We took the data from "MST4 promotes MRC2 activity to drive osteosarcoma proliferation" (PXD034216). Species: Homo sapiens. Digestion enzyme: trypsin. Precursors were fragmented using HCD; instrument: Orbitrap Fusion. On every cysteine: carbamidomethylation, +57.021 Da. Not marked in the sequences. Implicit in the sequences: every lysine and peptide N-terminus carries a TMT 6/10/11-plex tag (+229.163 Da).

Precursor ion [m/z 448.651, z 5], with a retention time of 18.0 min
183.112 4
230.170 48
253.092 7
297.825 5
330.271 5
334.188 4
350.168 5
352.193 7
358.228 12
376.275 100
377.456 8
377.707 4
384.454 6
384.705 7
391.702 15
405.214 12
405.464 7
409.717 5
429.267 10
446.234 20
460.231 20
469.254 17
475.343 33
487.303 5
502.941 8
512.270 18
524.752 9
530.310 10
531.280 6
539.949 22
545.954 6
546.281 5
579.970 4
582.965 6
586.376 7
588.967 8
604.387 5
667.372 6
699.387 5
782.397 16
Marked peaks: 376.275 -> y1 +K; 475.343 -> y2 +V; 604.387 -> y3 +E; 358.228 -> b1 +Q; 429.267 -> b2 +A; 530.310 -> b3 +T; 667.372 -> b4 +H; 334.188 -> b4^2; 782.397 -> b5 +D; 391.702 -> b5^2; 460.231 -> b6^2 +H; 524.752 -> b7^2 +E; 350.168 -> b7^3; 469.254 -> b8^3 +K; 512.270 -> b9^3 +E; 545.954 -> b10^3 +T; 588.967 -> b11^3 +E; 586.376 -> y3-H2O; 253.092 -> int HD; 487.303 -> int EK; 230.170 -> cleaved tag
What it could be:
- QATHDHEKETEVK, probability 0.99
Mods: only the fixed ones
Calculated mass: 2238.2213 Da
Share of listed intensity explained: 71%
Bonds covered: 12 of 12
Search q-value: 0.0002
Protein: High mobility group protein 20A (HMG20A, Q9NP66)
Species: Homo sapiens
Precursor neutral mass: 2238.219 Da
Residues the ladder does not order: none